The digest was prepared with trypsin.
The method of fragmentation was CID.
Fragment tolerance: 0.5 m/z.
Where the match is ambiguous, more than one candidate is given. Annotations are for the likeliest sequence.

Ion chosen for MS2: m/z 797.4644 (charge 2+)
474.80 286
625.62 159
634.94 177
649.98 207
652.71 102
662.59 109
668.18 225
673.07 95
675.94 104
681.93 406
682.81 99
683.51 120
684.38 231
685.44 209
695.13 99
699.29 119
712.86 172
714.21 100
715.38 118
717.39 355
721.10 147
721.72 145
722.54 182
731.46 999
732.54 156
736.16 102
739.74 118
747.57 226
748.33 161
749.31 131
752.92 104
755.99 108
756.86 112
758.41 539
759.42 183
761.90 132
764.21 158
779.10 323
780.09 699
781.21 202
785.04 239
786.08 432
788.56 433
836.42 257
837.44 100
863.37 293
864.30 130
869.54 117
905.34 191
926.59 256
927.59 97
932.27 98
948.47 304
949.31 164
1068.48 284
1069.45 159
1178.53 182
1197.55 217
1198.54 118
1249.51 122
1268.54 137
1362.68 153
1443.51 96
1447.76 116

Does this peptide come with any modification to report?
No, none to report.

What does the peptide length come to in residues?
A total of 17 residues.

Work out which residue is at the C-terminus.
Lysine [K].

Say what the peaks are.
[(869.54, "y(9)"), (926.59, "y(10) +G"), (1197.55, "y(13) +GTL"), (1268.54, "y(14) +A"), (634.94, "y(14)^2"), (668.18, "b(7)"), (1447.76, "b(16)"), (788.56, "p-18^2"), (927.59, "y(10) iso1"), (1198.54, "y(13) iso1")]

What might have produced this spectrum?
VPEAGTLGALPAASLVK (confidence 99%)

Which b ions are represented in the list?
b7 and b16.

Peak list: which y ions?
y9, y10, y13 and y14.